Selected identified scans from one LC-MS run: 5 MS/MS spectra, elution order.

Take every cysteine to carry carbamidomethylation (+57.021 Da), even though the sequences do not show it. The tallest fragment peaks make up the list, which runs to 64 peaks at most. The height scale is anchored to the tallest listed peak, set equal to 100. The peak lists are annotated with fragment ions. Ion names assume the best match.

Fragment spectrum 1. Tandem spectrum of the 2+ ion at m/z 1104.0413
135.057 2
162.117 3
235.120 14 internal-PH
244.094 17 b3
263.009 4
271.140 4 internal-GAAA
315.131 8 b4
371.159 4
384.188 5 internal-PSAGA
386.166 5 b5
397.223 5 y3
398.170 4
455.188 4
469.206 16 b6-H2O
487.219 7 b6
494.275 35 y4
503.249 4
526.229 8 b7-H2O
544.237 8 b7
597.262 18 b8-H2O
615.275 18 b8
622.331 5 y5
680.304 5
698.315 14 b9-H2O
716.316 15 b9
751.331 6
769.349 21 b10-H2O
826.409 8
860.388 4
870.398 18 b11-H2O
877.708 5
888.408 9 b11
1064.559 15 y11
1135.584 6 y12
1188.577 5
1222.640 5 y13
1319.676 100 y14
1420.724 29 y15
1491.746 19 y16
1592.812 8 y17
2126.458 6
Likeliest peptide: DGAAATGATATPSAGASGGLQPHQL, probability 99%
Elemental formula: C91H147N29O35 | Precursor error: +3.0 ppm | From protein: Protein Smaug homolog 1 (SAMD4A, Q9UPU9) | Protein positions: 452-476 | Observed mass: 2206.068 Da

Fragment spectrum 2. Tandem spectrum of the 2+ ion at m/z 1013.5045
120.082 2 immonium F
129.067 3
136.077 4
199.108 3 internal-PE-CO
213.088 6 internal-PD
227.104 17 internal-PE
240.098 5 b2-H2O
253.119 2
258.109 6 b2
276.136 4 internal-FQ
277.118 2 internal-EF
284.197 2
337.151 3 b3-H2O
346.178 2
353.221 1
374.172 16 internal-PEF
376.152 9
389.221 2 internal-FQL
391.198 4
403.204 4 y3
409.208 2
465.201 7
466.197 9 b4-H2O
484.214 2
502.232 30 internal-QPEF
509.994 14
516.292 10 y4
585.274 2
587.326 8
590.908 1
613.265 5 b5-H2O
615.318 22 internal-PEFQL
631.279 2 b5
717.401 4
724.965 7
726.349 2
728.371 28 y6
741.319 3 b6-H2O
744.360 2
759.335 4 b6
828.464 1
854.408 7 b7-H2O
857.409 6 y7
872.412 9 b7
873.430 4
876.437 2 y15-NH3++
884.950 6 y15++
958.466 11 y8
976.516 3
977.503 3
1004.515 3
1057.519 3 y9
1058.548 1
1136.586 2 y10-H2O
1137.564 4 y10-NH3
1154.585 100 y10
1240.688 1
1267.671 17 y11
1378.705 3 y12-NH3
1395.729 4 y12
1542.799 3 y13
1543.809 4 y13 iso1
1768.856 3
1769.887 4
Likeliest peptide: Q(deam)QPEFQLPVTEPDINNR, probability 95%; QQ(deam)PEFQLPVTEPDINNR, probability 5%
Too few site-determining ions to place the modification firmly.
Elemental formula: C88H136N24O31 | Precursor error: +7.0 ppm | From protein: Protein Smaug homolog 1 (SAMD4A, Q9UPU9) | Protein positions: 679-695 | Observed mass: 2024.994 Da

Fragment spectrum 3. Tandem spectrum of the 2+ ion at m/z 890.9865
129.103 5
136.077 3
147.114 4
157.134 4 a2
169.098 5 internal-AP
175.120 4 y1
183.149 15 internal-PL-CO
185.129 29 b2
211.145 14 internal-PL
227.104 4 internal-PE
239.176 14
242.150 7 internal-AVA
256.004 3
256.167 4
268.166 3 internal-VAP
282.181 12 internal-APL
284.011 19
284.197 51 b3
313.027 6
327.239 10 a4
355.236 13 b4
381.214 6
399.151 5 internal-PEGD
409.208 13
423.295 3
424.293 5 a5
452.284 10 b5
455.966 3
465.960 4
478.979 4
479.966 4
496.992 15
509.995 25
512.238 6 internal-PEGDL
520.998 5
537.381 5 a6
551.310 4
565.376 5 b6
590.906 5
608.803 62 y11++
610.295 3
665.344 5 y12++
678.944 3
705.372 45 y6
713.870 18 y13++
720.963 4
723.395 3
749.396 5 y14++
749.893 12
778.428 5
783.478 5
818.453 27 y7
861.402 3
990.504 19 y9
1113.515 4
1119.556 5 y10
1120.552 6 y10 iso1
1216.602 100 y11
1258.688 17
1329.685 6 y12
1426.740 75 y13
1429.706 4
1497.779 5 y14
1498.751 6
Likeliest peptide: LAVAPLPEGDLPGQFTR, probability 99%
Elemental formula: C81H129N21O24 | Precursor error: +3.7 ppm | From protein: Protein Smaug homolog 1 (SAMD4A, Q9UPU9) | Protein positions: 483-499 | Observed mass: 1779.958 Da

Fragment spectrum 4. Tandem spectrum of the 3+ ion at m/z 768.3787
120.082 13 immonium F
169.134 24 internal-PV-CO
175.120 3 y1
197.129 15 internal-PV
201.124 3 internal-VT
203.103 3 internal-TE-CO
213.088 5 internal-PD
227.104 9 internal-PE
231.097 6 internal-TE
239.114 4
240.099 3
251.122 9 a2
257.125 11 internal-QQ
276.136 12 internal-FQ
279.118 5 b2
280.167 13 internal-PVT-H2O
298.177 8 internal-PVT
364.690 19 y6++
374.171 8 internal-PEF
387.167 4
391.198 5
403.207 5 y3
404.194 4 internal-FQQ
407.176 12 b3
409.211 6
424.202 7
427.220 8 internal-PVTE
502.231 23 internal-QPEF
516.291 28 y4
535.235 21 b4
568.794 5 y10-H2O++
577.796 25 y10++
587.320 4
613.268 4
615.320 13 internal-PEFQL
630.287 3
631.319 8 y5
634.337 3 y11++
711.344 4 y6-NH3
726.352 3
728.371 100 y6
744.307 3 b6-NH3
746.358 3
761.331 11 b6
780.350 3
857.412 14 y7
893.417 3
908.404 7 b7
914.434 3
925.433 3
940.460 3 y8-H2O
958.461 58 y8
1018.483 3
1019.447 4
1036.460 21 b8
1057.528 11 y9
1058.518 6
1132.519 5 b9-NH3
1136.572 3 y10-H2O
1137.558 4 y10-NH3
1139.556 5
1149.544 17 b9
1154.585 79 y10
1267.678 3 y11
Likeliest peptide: MFQQPEFQLPVTEPDINNR, probability 99%
Elemental formula: C102H155N27O32S | Precursor error: +3.9 ppm | From protein: Protein Smaug homolog 1 (SAMD4A, Q9UPU9) | Protein positions: 677-695 | Observed mass: 2302.114 Da

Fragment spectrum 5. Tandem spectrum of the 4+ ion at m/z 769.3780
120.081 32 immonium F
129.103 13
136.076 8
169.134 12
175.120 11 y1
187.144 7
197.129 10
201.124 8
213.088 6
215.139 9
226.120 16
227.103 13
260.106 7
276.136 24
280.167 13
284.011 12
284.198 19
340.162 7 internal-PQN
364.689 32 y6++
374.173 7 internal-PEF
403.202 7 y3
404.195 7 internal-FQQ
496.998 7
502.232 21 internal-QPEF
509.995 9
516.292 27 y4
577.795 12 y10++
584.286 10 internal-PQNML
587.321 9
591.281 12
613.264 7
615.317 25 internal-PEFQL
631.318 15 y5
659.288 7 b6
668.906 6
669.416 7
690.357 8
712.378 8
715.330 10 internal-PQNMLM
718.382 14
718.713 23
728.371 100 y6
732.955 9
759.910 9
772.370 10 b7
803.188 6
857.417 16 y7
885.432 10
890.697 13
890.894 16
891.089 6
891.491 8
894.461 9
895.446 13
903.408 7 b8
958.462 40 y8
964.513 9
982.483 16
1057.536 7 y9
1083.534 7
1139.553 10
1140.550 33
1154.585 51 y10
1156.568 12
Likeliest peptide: TSPQNMLMFQQPEFQLPVTEPDINNR, probability 90%
Elemental formula: C134H208N36O43S2 | Precursor error: +6.2 ppm | From protein: Protein Smaug homolog 1 (SAMD4A, Q9UPU9) | Protein positions: 670-695 | Observed mass: 3073.483 Da

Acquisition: The analysed material came from Homo sapiens. How were the ions fragmented? By HCD.